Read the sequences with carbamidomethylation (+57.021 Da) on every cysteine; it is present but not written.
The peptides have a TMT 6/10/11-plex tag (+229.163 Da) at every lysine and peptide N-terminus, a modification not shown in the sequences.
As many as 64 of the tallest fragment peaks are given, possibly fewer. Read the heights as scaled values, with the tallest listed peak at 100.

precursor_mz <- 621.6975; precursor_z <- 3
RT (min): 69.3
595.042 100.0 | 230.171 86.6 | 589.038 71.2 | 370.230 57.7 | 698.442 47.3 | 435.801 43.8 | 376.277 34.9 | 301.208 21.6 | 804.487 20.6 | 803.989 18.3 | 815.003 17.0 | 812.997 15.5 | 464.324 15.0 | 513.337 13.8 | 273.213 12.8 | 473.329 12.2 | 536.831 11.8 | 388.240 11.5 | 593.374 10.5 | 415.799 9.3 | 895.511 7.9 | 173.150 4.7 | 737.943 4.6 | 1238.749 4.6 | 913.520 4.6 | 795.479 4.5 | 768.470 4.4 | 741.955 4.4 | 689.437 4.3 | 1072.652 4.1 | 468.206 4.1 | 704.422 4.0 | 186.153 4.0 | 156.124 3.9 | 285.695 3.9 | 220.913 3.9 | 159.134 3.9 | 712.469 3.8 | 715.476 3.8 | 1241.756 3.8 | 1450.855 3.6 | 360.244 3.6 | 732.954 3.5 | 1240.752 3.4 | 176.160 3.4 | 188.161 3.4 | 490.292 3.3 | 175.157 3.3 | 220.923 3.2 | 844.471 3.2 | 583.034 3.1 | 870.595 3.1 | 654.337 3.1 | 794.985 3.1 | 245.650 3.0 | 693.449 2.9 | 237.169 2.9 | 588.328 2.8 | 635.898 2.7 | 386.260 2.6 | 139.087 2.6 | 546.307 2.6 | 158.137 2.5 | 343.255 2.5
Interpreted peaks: 376.277 is y1 +K, 513.337 is y2 +H, 870.595 is y3 +K, 435.801 is y3^2+, 1072.652 is y5 +SD, 536.831 is y5^2+, 593.374 is y6^2+ +L, 698.442 is y8^2+ +PL, 301.208 is b1 +A, 468.206 is b2 +S(+79.97), 689.437 is y8-18^2+, 732.954 is y9-98^2+, 370.230 is b2-98, 693.449 is b5-98, 895.511 is b7-98, 273.213 is a1, 589.038 is parent-98^3+, 230.171 is intact tag
Proposed sequence: AS(+79.97)PLLSDKHK, probability 0.99
PTMs: phosphorylation on S2
Chemical formula: C72[13C]12H143N17[15N]3O24P
Theoretical neutral mass: 1862.0635 Da
Intensity explained: 56%
Bonds covered: 7 of 9
Stretches of unproven order: P3-L4, S6-D7

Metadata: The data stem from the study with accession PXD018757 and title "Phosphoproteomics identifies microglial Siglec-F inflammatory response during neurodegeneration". This one is from Mus musculus. Sample conditions: method: TMT labelled, phosphopeptide enrichment, LC-MS/MS. The protease here was trypsin. Fragmentation: HCD.